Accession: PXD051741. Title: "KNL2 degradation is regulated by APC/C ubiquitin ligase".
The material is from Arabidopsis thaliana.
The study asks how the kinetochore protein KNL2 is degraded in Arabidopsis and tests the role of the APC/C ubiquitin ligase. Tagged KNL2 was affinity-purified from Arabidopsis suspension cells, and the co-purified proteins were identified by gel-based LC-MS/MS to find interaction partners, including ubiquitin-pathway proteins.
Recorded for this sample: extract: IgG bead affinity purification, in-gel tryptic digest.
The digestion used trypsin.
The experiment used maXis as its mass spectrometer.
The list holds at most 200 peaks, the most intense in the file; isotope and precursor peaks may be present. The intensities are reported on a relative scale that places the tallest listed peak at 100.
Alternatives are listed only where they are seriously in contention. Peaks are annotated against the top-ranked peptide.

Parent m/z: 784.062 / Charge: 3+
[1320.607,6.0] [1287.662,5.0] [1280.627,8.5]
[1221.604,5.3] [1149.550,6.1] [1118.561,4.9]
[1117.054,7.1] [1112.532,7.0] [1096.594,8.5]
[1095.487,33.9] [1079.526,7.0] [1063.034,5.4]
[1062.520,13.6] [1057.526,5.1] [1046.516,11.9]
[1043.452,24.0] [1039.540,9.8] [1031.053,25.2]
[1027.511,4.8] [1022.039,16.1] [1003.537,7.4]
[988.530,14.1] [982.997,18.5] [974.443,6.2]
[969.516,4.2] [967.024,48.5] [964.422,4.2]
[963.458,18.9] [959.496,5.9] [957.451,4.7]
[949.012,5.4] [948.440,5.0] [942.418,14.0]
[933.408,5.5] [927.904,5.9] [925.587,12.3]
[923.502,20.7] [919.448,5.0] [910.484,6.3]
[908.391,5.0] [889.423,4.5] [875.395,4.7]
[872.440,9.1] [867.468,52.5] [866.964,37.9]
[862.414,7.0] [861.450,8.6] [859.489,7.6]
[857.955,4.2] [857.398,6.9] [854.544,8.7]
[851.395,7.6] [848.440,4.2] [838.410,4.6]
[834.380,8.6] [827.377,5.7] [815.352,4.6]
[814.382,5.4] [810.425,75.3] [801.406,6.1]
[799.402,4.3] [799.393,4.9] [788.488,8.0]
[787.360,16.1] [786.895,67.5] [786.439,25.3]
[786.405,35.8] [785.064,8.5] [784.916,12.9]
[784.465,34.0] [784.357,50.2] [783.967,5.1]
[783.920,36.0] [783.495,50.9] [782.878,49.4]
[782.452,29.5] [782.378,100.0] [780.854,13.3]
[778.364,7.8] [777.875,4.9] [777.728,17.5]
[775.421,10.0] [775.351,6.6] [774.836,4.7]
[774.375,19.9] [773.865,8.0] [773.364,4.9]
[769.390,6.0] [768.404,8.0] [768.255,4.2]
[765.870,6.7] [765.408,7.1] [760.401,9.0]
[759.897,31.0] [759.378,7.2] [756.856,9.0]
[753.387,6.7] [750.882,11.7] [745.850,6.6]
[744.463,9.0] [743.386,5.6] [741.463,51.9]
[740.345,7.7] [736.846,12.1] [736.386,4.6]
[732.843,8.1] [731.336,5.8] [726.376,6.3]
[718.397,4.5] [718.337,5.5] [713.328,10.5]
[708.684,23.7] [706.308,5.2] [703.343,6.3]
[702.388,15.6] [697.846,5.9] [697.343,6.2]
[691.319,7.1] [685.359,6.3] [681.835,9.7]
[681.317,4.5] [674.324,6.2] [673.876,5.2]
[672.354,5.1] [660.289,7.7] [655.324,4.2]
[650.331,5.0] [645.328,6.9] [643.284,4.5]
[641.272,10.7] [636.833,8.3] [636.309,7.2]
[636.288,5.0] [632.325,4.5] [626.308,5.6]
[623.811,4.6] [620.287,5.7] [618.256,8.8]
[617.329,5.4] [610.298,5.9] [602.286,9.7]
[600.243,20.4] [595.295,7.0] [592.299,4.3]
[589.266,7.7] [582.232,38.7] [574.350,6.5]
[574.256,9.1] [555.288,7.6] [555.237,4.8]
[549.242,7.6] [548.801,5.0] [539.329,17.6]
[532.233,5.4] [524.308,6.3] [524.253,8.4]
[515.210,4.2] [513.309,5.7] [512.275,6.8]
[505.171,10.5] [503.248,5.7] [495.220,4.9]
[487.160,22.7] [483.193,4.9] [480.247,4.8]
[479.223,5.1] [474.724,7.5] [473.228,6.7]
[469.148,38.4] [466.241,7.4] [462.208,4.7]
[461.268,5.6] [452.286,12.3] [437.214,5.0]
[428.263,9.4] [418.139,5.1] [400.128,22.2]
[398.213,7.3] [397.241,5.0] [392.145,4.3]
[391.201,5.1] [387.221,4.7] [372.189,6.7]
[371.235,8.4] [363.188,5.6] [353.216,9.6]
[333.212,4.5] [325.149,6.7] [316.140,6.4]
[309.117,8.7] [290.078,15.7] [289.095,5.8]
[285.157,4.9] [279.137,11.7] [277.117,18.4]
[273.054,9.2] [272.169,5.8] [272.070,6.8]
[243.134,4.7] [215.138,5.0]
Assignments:
mz,ion
1096.594,y10
548.801,y10^2
617.329,y11^2
673.876,y12^2
702.388,y13^2
759.897,y14^2
810.425,y15^2
866.964,y16^2
923.502,y17^2
967.024,y18^2
1031.053,y19^2
290.078,b2
418.139,b3
505.171,b4
618.256,b5
731.336,b6
750.882,y14-H2O^2
801.406,y15-H2O^2
857.955,y16-H2O^2
1022.039,y19-H2O^2
272.070,b2-H2O
400.128,b3-H2O
487.160,b4-H2O
600.243,b5-H2O
713.328,b6-H2O
814.382,b7-H2O
815.352,b7-NH3
718.337,b13-NH3^2
703.343,a6
760.401,y14^2+i
867.468,y16^2+i
Best candidate: EC[Carbamidomethyl]QSLLTN[Deamidated]GIHPTVISDSLHK (highly likely, 90%)
PTMs: carbamidomethylation on C2 and deamidation on N8
Formula: C100H164N28O35S
Bond coverage: 10 of 20
Residues whose order the peaks leave open: E1-C2, P12-K21